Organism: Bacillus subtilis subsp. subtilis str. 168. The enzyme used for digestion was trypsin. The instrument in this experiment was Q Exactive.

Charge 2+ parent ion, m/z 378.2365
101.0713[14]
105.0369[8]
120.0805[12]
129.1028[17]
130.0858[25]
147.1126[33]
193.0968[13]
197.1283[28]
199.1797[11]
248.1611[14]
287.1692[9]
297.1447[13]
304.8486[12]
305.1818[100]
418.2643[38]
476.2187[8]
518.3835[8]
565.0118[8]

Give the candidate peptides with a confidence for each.
[-17.0265]-QIIIGTK
Match confidence: 0.99

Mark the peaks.
101.0713 (immonium Q) | 129.1028 (y1-18) | 130.0858 (y1-17) | 147.1126 (y1) | 197.1283 (a2) | 248.1611 (y2) | 287.1692 (y3-18) | 305.1818 (y3) | 418.2643 (y4)

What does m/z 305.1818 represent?
At m/z 305.1818 the ion is y3, which denotes the last 3 residues (GTK), charge 1+.

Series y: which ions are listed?
y1, y2, y3 and y4.

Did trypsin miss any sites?
No missed cleavages.